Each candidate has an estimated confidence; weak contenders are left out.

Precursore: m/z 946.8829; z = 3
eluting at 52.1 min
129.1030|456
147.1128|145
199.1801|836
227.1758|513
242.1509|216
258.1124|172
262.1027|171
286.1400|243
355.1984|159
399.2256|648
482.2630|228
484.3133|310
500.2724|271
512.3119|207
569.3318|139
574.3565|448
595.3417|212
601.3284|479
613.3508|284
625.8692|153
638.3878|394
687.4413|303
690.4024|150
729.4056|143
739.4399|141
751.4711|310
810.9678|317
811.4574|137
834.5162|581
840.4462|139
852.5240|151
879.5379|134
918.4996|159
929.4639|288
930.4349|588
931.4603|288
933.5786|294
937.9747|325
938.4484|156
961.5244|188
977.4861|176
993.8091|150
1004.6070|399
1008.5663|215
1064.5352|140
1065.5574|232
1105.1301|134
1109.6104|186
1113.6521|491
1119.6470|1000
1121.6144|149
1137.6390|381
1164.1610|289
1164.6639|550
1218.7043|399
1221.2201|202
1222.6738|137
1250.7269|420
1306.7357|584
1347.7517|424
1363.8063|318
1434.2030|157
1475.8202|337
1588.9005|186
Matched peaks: 1119.6470 [y_10], 199.1801 [a_2], 399.2256 [b_4], 1306.7357 [y_24++], 834.5162 [y_7], 1164.6639 [y_21++ M+1], 227.1758 [b_2], 1113.6521 [y_20++], 129.1030 [y_1-H2O], 574.3565 [y_5], 1347.7517 [y_12], 1250.7269 [b_12], 1218.7043 [y_11], 1004.6070 [y_9], 638.3878 [internal-PEKVAI], 1137.6390 [b_11], 1475.8202 [y_13], 1363.8063 [b_13], 810.9678 [b_15++], 484.3133 [a_5], 687.4413 [y_6], 933.5786 [y_8], 1164.1610 [y_21++], 613.3508 [b_6], 286.1400 [internal-LGD], 242.1509 [internal-LQ], 595.3417 [b_6-H2O], 512.3119 [b_5], 1588.9005 [y_14], 355.1984 [internal-PEK], 625.8692 [b_12++], 147.1128 [y_1], 729.4056 [y_13-H2O++], 569.3318 [b_11++], 1105.1301 [y_20-NH3++]
Assignment: ILGDITPEKVAILQEVDAVFIGELKK
Confidence: confident, 99%
PTMs: none; Calculated monoisotopic mass: 2837.6154 Da; Taxon: Cellulophaga lytica; Residues the ladder does not order: G3-D4, P7-A11, G22-K25

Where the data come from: The study's record names Cellulophaga lytica and Pseudosulfitobacter pseudonitzschiae. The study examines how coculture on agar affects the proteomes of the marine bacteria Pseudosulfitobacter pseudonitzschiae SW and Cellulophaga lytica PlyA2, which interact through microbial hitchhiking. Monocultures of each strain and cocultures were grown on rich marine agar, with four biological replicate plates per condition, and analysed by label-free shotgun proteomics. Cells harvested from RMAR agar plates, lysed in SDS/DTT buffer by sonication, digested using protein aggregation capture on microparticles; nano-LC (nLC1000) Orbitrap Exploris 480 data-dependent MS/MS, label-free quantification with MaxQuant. The sample: material: cells from agar colonies; medium: RMAR agar (1.2% agar). Digested with trypsin. MS2 spectra: HCD, acquired on Orbitrap Exploris 480.